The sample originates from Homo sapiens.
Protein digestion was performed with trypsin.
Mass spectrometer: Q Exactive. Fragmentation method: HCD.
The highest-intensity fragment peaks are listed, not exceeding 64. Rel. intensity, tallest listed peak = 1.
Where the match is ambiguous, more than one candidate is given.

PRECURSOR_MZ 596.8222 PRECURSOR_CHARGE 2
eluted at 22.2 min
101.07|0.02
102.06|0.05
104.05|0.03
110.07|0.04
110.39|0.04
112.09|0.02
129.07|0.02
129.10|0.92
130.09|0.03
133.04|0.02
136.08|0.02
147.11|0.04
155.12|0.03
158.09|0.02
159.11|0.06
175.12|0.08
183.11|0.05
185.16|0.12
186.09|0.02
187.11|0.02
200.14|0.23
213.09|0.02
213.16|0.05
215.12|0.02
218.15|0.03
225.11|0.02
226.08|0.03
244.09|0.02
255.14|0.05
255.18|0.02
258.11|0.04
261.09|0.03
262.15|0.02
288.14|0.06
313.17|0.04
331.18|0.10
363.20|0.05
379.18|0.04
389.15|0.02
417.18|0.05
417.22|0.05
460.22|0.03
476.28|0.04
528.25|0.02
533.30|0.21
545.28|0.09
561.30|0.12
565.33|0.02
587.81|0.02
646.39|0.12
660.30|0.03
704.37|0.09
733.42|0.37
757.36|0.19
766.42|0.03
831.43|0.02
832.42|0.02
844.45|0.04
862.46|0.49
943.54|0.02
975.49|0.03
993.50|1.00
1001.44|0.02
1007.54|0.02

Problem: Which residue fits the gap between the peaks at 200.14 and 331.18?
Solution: Observed difference: 131.04. Matching residue: methionine (M). Residue mass: 131.04.

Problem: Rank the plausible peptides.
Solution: AKMESLGITSR
Posterior probability: 99%

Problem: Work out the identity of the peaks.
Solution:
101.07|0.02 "?"
102.06|0.05 "E immonium"
104.05|0.03 "M immonium"
110.07|0.04 "?"
110.39|0.04 "?"
112.09|0.02 "R-NH3 immonium"
129.07|0.02 "?"
129.10|0.92 "?"
130.09|0.03 "?"
133.04|0.02 "?"
136.08|0.02 "?"
147.11|0.04 "?"
155.12|0.03 "?"
158.09|0.02 "y1-NH3"
159.11|0.06 "?"
175.12|0.08 "y1"
183.11|0.05 "b2-NH3"
185.16|0.12 "?"
186.09|0.02 "?"
187.11|0.02 "?"
200.14|0.23 "b2"
213.09|0.02 "?"
213.16|0.05 "?"
215.12|0.02 "?"
218.15|0.03 "?"
225.11|0.02 "?"
226.08|0.03 "?"
244.09|0.02 "?"
255.14|0.05 "?"
255.18|0.02 "?"
258.11|0.04 "?"
261.09|0.03 "int(ME)"
262.15|0.02 "y2"
288.14|0.06 "?"
313.17|0.04 "b3-H2O"
331.18|0.10 "b3"
363.20|0.05 "y3"
379.18|0.04 "?"
389.15|0.02 "?"
417.18|0.05 "?"
417.22|0.05 "?"
460.22|0.03 "b4"
476.28|0.04 "y4"
528.25|0.02 "?"
533.30|0.21 "y5"
545.28|0.09 "?"
561.30|0.12 "y10²⁺"
565.33|0.02 "?"
587.81|0.02 "precursor-H2O²⁺"
646.39|0.12 "y6"
660.30|0.03 "?"
704.37|0.09 "?"
733.42|0.37 "y7"
757.36|0.19 "?"
766.42|0.03 "?"
831.43|0.02 "?"
832.42|0.02 "?"
844.45|0.04 "y8-H2O"
862.46|0.49 "y8"
943.54|0.02 "?"
975.49|0.03 "y9-H2O"
993.50|1.00 "y9"
1001.44|0.02 "?"
1007.54|0.02 "?"